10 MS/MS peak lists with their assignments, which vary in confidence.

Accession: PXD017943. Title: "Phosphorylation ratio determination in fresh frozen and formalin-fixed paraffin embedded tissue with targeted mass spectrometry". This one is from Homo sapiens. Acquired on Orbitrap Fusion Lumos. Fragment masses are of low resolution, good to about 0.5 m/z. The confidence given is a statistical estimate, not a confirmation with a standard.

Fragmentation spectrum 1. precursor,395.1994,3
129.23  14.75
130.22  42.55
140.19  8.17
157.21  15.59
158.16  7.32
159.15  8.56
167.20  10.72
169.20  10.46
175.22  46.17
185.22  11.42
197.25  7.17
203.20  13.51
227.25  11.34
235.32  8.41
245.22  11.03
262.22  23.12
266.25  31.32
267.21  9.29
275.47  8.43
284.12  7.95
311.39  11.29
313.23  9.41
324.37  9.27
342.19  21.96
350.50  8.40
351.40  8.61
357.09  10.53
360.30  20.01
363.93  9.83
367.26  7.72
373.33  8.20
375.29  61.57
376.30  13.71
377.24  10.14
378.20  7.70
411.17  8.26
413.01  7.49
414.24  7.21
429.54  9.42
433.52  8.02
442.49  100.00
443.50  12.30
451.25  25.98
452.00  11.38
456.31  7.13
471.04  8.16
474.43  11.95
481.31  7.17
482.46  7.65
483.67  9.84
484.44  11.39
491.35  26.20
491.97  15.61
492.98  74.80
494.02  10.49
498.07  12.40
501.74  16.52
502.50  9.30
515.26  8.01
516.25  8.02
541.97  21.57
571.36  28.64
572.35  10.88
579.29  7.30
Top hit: TTSRS(+79.97)PVLSR (confidence 0.80); TTS(+79.97)RSPVLSR (confidence 0.15)
The peaks do not settle the modification site.
Peak labels for the leading candidate: y1 = 175.22; y3 = 375.29; y4 = 474.43; y5 = 571.36; y8++ = 491.35; y9++ = 541.97; b2 = 203.20; y1-H2O = 157.21; y2-NH3 = 245.22; y8-H3PO4++ = 442.49; y8-H2O++ = 482.46; y9-H3PO4++ = 492.98; b8-H3PO4++ = 413.01; y2 or a3 = 262.22; y3 iso1 = 376.30; y5 iso1 = 572.35

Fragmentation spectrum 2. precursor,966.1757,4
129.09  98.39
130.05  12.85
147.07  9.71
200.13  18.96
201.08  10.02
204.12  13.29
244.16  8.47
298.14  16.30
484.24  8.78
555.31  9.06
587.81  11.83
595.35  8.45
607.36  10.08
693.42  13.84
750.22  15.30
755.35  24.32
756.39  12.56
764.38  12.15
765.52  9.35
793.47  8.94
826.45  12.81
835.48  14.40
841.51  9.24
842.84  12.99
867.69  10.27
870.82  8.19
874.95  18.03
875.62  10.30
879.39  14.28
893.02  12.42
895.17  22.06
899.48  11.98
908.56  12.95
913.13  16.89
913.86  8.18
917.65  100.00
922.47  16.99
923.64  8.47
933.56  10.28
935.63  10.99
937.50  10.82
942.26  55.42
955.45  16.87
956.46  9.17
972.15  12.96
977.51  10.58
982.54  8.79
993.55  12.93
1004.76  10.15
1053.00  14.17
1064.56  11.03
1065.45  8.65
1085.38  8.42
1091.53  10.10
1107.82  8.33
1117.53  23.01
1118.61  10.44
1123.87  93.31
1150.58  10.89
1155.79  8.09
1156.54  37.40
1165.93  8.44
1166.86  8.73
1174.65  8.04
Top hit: no reliable match

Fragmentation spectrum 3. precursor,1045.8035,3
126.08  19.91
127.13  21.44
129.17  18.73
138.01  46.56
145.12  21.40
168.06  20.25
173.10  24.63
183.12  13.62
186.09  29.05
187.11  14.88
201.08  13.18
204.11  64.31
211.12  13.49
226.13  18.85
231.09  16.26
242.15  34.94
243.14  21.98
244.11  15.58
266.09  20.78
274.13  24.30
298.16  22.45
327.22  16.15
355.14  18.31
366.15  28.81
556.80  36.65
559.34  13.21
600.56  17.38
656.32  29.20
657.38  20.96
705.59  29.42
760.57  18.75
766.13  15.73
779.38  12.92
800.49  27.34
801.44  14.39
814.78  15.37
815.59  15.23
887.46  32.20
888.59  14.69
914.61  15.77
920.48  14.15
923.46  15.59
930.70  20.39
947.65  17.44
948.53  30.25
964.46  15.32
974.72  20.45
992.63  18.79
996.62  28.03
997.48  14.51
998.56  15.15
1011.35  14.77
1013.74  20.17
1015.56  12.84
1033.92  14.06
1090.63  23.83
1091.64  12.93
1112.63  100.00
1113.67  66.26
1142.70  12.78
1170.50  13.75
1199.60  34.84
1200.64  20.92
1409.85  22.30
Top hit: no peptide assigned

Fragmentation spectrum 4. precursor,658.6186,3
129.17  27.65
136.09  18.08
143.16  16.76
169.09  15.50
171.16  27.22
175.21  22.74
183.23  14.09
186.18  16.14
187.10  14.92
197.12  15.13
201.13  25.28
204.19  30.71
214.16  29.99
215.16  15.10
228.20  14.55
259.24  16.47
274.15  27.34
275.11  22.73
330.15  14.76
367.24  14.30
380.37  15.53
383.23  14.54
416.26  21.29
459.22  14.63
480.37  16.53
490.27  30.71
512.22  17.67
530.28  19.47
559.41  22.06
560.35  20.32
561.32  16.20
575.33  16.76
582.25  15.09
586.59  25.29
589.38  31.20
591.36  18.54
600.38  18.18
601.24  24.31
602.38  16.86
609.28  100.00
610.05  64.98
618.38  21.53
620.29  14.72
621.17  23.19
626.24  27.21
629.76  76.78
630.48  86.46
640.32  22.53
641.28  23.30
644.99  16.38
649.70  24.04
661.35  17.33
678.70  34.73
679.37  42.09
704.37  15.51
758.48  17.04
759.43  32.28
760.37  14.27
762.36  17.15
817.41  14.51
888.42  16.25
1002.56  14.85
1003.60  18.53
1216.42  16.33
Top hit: LGGSTSDPPSSQSFS(+79.97)FHR (confidence 0.80); LGGSTSDPPSSQS(+79.97)FSFHR (confidence 0.15)
The peaks do not settle the modification site.
Peak labels for the leading candidate: y1 = 175.21; y3 = 459.22; y4 = 626.24; y10++ = 630.48; y11++ = 678.70; b2 = 171.16; b3 = 228.20; b5 = 416.26; b7 = 618.38; b15++ = 758.48; y4-NH3 = 609.28; y6-H3PO4 = 762.36; b7-H2O = 600.38; a2 = 143.16; y17+++ or y10-H2O++ = 621.17

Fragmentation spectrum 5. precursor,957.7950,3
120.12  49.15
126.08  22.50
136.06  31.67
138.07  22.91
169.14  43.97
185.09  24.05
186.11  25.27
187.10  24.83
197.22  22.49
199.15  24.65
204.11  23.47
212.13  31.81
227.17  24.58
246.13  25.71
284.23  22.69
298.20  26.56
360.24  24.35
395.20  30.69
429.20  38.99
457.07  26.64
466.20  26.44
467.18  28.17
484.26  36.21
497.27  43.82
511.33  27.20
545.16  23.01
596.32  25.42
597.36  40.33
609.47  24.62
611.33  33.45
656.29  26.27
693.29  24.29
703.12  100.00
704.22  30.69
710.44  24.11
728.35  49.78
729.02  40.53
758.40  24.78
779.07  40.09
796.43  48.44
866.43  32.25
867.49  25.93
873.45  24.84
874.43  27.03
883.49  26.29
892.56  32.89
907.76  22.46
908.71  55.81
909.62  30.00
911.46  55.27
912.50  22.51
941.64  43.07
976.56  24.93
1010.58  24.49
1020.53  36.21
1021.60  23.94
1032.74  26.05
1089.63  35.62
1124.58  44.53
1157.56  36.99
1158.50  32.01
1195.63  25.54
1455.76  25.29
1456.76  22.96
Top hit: NPNSAILLS(+79.97)PVETPYANVDAEVHANR (confidence 0.95)
Molecular formula: C121H192N35O44P
Matched intensity: 46%
Peak labels: y3 = 360.24; y4 = 497.27; y5 = 596.32; y7 = 796.43; y8 = 911.46; y9 = 1010.58; y10 = 1124.58; y11 = 1195.63; y13 = 1455.76; y13++ = 728.35; y14++ = 779.07; y17++ = 941.64; b2 = 212.13; b5 = 484.26; b6 = 597.36; b7 = 710.44; b16++ = 874.43; y19-H3PO4++ = 1032.74; b4-H2O = 395.20; b5-H2O = 466.20; b5-NH3 = 467.18; b7-NH3 = 693.29; b9-H3PO4 = 892.56; b12-H3PO4++ = 609.47; b21-H3PO4++ = 1089.63; a3 = 298.20; imm. Y = 136.06; y8 iso1 = 912.50; y13 iso1 = 1456.76

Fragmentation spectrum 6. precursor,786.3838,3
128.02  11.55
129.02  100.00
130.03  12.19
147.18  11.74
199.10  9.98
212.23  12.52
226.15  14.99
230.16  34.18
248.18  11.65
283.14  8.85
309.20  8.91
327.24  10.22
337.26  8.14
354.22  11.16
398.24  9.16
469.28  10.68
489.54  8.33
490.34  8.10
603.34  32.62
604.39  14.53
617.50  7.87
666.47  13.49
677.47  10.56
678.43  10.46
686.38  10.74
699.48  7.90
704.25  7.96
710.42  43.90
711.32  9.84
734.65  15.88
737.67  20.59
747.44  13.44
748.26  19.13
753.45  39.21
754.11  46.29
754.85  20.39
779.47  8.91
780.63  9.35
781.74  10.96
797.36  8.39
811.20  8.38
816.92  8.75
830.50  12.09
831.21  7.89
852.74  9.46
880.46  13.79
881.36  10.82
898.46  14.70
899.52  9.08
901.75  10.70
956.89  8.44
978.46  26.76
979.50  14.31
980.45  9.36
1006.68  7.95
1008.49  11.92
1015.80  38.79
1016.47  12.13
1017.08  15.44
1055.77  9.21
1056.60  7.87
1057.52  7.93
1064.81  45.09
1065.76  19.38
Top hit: TKPTQAAGPSSPQKPPT(+79.97)PEETK (confidence 0.90); TKPTQAAGPSS(+79.97)PQKPPTPEETK (confidence 0.05)
The peaks do not settle the modification site.
Molecular formula: C98H162N27O38P
Matched intensity: 52%
Peak labels for the leading candidate: y1 = 147.18; y2 = 248.18; y5 = 603.34; y8 = 978.46; y11++ = 666.47; y13++ = 753.45; y15++ = 830.50; y17++ = 901.75; y19++ = 1016.47; y20++ = 1064.81; b2 = 230.16; b3 = 327.24; y1-H2O = 129.02; y6-H3PO4 = 686.38; y8-H3PO4 = 880.46; y16-H3PO4++ = 816.92; b2-H2O = 212.23; b3-H2O = 309.20; b20-H3PO4++ = 1006.68; b21-H3PO4++ = 1057.52; y9-H3PO4 or b11-H2O = 1008.49; b20++ or y20-H2O++ = 1055.77; parent-H3PO4+++ = 754.11; parent-H2O+++ = 780.63; y5 iso1 = 604.39; y8 iso1 = 979.50

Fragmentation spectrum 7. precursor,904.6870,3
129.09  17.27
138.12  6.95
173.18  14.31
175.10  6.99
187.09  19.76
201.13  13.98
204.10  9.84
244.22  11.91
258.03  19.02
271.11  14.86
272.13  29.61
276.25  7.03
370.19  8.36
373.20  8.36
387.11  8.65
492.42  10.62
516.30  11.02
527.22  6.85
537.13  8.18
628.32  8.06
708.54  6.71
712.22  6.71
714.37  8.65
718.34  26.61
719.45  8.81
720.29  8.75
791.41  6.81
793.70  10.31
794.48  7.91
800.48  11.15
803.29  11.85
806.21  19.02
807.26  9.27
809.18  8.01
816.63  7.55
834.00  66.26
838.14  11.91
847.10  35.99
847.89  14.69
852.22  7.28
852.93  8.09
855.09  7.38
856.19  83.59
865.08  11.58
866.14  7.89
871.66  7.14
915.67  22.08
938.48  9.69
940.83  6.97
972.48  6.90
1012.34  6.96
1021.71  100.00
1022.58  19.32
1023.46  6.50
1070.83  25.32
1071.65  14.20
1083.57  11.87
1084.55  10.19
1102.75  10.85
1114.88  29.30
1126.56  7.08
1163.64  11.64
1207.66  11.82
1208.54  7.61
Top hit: AEGEGEPDSEREPES(+79.97)EGEPESETR (confidence 0.90); AEGEGEPDS(+79.97)EREPESEGEPESETR (confidence 0.05)
The peaks do not settle the modification site.
Molecular formula: C103H159N30O54P
Matched intensity: 42%
Peak labels for the leading candidate: y1 = 175.10; y2 = 276.25; y6 = 718.34; y7 = 847.10; y18++ = 1070.83; y20++ = 1163.64; y22+++ = 838.14; b2 = 201.13; b3 = 258.03; b4 = 387.11; y16-H3PO4++ = 915.67; y22-H3PO4++ = 1207.66; b15-H3PO4++ = 791.41; a2 = 173.18; y14++ or b16-H3PO4++ = 856.19; y17++ or y18-H3PO4++ = 1021.71; y6 iso1 = 719.45

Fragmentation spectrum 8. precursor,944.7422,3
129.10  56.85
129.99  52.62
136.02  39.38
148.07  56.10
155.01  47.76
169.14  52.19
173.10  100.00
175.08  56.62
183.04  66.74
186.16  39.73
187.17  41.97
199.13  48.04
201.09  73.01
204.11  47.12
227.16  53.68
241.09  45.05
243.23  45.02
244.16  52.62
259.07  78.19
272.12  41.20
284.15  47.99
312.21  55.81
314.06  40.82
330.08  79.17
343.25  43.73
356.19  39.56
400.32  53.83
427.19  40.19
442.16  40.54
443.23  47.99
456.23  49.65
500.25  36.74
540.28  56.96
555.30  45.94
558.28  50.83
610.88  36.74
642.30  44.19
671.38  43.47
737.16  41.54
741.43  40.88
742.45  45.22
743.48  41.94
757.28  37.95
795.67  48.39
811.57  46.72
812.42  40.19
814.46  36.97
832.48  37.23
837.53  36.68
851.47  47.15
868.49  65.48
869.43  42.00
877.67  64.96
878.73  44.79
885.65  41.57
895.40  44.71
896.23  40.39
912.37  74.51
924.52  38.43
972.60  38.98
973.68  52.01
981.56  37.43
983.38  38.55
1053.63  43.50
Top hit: EAELDSELIIESC(+57.02)DASSASEES(+79.97)PKR (confidence 0.80); EAELDSELIIESC(+57.02)DASSAS(+79.97)EESPKR (confidence 0.10)
The peaks do not settle the modification site.
Peak labels for the leading candidate: y1 = 175.08; y3 = 400.32; y8 = 983.38; y17++ = 973.68; b2 = 201.09; b3 = 330.08; b4 = 443.23; b5 = 558.28; a2 = 173.10

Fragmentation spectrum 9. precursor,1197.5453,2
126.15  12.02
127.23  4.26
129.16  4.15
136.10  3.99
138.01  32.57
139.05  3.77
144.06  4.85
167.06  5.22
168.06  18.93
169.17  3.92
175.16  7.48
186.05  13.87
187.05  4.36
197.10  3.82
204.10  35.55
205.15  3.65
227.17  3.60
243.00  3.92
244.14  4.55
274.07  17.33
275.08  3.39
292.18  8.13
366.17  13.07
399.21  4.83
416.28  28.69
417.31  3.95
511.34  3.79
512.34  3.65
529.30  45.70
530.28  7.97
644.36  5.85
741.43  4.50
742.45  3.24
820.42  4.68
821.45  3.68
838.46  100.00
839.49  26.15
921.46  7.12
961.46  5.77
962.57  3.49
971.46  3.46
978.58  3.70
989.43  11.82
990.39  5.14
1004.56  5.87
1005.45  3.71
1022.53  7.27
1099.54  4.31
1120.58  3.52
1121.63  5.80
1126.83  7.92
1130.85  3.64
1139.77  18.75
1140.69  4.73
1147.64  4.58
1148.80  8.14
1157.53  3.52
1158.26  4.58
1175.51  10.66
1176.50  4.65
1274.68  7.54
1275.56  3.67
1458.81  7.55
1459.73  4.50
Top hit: no confident match

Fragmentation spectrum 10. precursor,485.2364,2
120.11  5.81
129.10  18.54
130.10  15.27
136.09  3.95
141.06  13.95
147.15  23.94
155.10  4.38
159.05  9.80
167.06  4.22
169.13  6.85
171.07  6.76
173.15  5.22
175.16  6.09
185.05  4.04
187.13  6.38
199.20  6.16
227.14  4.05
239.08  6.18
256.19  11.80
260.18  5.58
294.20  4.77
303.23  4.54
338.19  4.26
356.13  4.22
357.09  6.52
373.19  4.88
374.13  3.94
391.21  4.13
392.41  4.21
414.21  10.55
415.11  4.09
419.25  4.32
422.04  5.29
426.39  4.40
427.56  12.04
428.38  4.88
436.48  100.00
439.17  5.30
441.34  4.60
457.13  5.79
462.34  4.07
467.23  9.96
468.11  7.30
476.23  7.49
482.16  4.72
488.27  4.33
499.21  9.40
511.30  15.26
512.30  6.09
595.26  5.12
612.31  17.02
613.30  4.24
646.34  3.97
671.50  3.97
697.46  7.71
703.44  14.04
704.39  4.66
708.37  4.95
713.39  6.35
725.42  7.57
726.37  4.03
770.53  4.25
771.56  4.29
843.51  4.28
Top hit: ASET(+79.97)QLLK (confidence 0.70); AS(+79.97)ETQLLK (confidence 0.30)
The peaks do not settle the modification site.
Peak labels for the leading candidate: y1 = 147.15; y3 = 373.19; b2 = 159.05; y1-H2O = 129.10; y6-H3PO4 = 713.39; b2-H2O = 141.06; b5-H3PO4 = 499.21; b6-H3PO4 = 612.31; b7-H3PO4 = 725.42; parent-H3PO4++ = 436.48; b6-H3PO4 iso1 = 613.30; b7-H3PO4 iso1 = 726.37